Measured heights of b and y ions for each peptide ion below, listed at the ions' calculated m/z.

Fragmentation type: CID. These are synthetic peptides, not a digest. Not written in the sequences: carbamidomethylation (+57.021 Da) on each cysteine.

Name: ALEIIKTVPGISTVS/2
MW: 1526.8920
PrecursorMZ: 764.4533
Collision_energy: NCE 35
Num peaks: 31
306.1660 1 y3
314.1711 1 b3
385.2445 1 b7^2
393.1980 14 y4
427.2551 4 b4
483.3051 1 b9^2
506.2820 1 y5
511.8159 1 b10^2
540.3392 7 b5
551.3293 1 y11^2
563.3035 1 y6
568.3579 14 b11^2
611.8739 2 b12^2
660.3563 100 y7
662.3978 5 b13^2
668.4341 3 b6
711.9319 11 b14^2
728.9347 1 y14^2
769.4818 2 b7
860.4724 4 y9
868.5502 89 b8
965.6030 2 b9
988.5673 6 y10
1022.6245 1 b10
1101.6514 2 y11
1135.7085 56 b11
1214.7355 1 y12
1222.7406 3 b12
1323.7882 2 b13
1343.7781 1 y13
1422.8567 1 b14

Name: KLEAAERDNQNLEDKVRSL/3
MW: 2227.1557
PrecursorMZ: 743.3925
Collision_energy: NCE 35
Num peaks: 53
219.1339 1 y2
237.6554 1 y4^2
242.1863 1 b2
257.1552 1 b5^2
301.7029 2 y5^2
359.2163 1 y6^2
371.2289 2 b3
375.2350 4 y3
399.7271 1 b7^2
423.7376 1 y7^2
442.2660 1 b4
457.2405 3 b8^2
474.3035 6 y4
480.2797 2 y8^2
513.3031 1 b5
514.2620 3 b9^2
537.3011 2 y9^2
578.2913 4 b10^2
601.3304 2 y10^2
602.3984 36 y5
635.3127 8 b11^2
642.3457 3 b6
658.3519 13 y11^2
691.8548 12 b12^2
715.8654 2 y12^2
717.4254 16 y6
756.3761 7 b13^2
793.9159 13 y13^2
798.4468 1 b7
813.8895 16 b14^2
846.4680 18 y7
858.4372 9 y14^2
877.9370 4 b15^2
893.9557 20 y15^2
913.4738 8 b8
927.4713 4 b16^2
929.4743 46 y16^2
959.5520 6 y8
993.9956 100 y17^2
1005.5218 1 b17^2
1027.5167 3 b9
1049.0378 1 b18^2
1050.5376 77 y18^2
1073.5950 4 y9
1155.5753 2 b10
1201.6536 1 y10
1269.6182 1 b11
1315.6964 4 y11
1382.7023 1 b12
1430.7234 1 y12
1511.7449 1 b13
1586.8245 1 y13
1626.7719 1 b14

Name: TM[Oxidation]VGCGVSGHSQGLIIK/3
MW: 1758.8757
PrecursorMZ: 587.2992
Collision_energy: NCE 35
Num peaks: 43
187.1441 1 y3^2
249.0903 10 b2
260.1969 1 y2
272.1969 1 y5^2
336.2262 1 y6^2
348.1588 5 b3
373.2809 1 y3
379.7422 1 y7^2
405.1802 1 b4
448.2716 1 y8^2
476.7823 1 y9^2
486.3650 1 y4
520.2984 6 y10^2
543.3865 2 y5
545.2263 1 b11^2
565.2109 1 b5
569.8326 5 y11^2
598.3433 4 y12^2
609.2555 1 b12^2
622.2324 1 b6
637.7662 1 b13^2
671.4450 2 y6
678.3586 6 y13^2
694.3083 1 b14^2
706.8694 51 y14^2
721.3008 1 b7
750.8503 3 b15^2
756.4036 100 y15^2
758.4771 4 y7
807.3923 2 b16^2
808.3328 1 b8
829.9213 3 y16^2
865.3542 1 b9
895.5359 1 y8
952.5574 1 y9
1002.4131 1 b10
1039.5895 2 y10
1089.4452 1 b11
1138.6578 1 y11
1195.6793 1 y12
1217.5038 1 b12
1387.6093 1 b14
1412.7314 1 y14

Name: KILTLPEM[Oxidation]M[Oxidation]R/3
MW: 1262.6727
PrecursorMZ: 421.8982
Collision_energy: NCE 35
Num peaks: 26
175.1190 1 y1
178.1388 1 b3^2
228.6627 1 b4^2
235.0985 1 y3^2
242.1863 1 b2
285.2047 1 b5^2
299.6198 1 y4^2
322.1544 1 y2
333.7311 2 b6^2
348.1462 100 y5^2
355.2704 1 b3
398.2524 3 b7^2
404.6882 4 y6^2
455.2121 2 y7^2
456.3181 6 b4
469.1898 4 y3
471.7701 1 b8^2
511.7541 2 y8^2
545.2878 1 b9^2
569.4021 39 b5
598.2324 4 y4
666.4549 1 b6
695.2851 10 y5
795.4974 1 b7
808.3692 1 y6
909.4169 1 y7

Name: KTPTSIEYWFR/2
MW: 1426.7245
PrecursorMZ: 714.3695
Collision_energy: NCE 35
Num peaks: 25
230.1499 7 b2
258.1448 1 b5^2
322.1874 3 y2
327.2027 1 b3
379.2082 1 b7^2
428.2504 1 b4
457.2320 1 y6^2
508.2667 4 y3
515.2824 1 b5
551.2719 1 y8^2
599.7982 73 y9^2
627.3137 1 b10^2
628.3665 2 b6
650.3220 48 y10^2
671.3300 15 y4
757.4091 3 b7
800.3726 17 y5
913.4567 8 y6
920.4724 1 b8
1000.4887 15 y7
1101.5364 6 y8
1106.5516 1 b9
1198.5891 100 y9
1253.6201 2 b10
1299.6368 17 y10

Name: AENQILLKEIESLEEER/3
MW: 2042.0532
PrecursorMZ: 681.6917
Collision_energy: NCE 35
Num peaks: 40
201.0870 2 b2
217.1057 1 y3^2
304.1616 8 y2
315.1299 1 b3
338.1690 2 y5^2
381.6851 5 y6^2
433.2041 27 y3
443.1885 4 b4
446.2064 5 y7^2
455.7715 2 b8^2
502.7484 6 y8^2
520.2928 27 b9^2
556.2725 12 b5
562.2467 100 y4
576.8348 34 b10^2
631.3171 17 y10^2
641.3561 45 b11^2
669.3566 11 b6
675.3308 18 y5
687.8592 1 y11^2
741.4141 27 b13^2
744.4012 39 y12^2
762.3629 45 y6
782.4407 15 b7
800.9432 16 y13^2
805.9354 20 b14^2
864.9725 5 y14^2
870.4567 8 b15^2
891.4054 55 y7
910.5356 6 b8
921.9940 28 y15^2
934.9780 6 b16^2
986.5153 2 y16^2
1004.4895 7 y8
1039.5782 19 b9
1133.5321 5 y9
1152.6624 8 b10
1281.7048 3 b11
1368.7369 1 b12
1481.8210 1 b13

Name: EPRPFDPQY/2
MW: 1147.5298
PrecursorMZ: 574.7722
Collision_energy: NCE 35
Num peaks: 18
182.0812 18 y1
227.1026 3 b2
310.1397 3 y2
314.1661 1 b5^2
383.2037 4 b3
407.1925 100 y3
461.7245 1 y7^2
480.2565 1 b4
484.2352 29 b8^2
510.2509 4 y8^2
522.2195 12 y4
627.3250 3 b5
669.2878 1 y5
742.3519 35 b6
766.3406 6 y6
839.4046 1 b7
922.4418 1 y7
967.4632 7 b8

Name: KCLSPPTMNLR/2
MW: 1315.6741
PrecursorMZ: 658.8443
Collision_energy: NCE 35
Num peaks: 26
288.2030 1 y2
289.1329 5 b2
342.1809 1 b6^2
366.1971 1 y6^2
402.2169 6 b3
402.2459 6 y3
414.7234 11 y7^2
458.2250 1 b8^2
458.2395 1 y8^2
489.2490 14 b4
515.2465 1 b9^2
533.2864 3 y4
571.7885 1 b10^2
586.3018 3 b5
594.7968 12 y10^2
634.3341 3 y5
683.3545 1 b6
731.3868 8 y6
784.4022 1 b7
828.4396 100 y7
915.4427 49 b8
915.4717 49 y8
1028.5558 29 y9
1029.4856 15 b9
1142.5697 2 b10
1188.5864 28 y10

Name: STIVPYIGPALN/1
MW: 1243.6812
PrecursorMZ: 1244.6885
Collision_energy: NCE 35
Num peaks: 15
401.2395 1 b4
414.2347 4 y4
471.2562 17 y5
498.2922 1 b5
584.3402 16 y6
661.3555 2 b6
747.4036 2 y7
774.4396 15 b7
831.4611 8 b8
844.4564 100 y8
928.5139 1 b9
943.5247 14 y9
999.5510 6 b10
1056.6088 2 y10
1112.6350 36 b11

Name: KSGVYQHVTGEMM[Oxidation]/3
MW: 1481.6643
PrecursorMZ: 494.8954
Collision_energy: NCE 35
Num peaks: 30
166.0532 16 y1
216.1343 1 b2
268.1474 1 b5^2
273.1557 1 b3
297.0937 13 y2
332.1767 1 b6^2
372.2242 1 b4
400.7061 2 b7^2
426.1363 1 y3
450.2403 4 b8^2
483.1578 7 y4
500.7642 4 b9^2
529.2749 1 b10^2
535.2875 1 b5
556.2310 1 y9^2
593.7962 42 b11^2
605.7652 1 y10^2
634.2759 1 y11^2
659.3165 100 b12^2
663.3461 1 b6
677.7919 2 y12^2
683.2739 1 y6
800.4050 1 b7
820.3328 1 y7
899.4734 1 b8
948.3914 1 y8
1000.5211 1 b9
1057.5425 1 b10
1111.4547 1 y9
1186.5851 1 b11

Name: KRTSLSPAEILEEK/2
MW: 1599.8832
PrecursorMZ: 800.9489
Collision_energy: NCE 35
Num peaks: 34
276.1554 17 y2
285.2033 5 b2
386.2510 2 b3
405.1980 11 y3
416.2266 1 y7^2
421.2481 2 b8^2
473.2831 2 b4
485.7694 18 b9^2
508.2690 1 y9^2
518.2820 33 y4
542.3115 33 b10^2
586.3671 18 b5
598.8535 18 b11^2
608.3270 1 y11^2
631.3661 43 y5
663.3748 56 b12^2
673.3992 28 b6
727.8961 97 b13^2
736.9014 100 y13^2
760.4087 10 y6
770.4519 6 b7
831.4458 3 y7
841.4890 16 b8
928.4986 37 y8
970.5316 94 b9
1015.5306 19 y9
1083.6157 66 b10
1128.6146 4 y10
1196.6997 66 b11
1215.6467 7 y11
1316.6943 20 y12
1325.7423 91 b12
1454.7849 28 b13
1472.7955 8 y13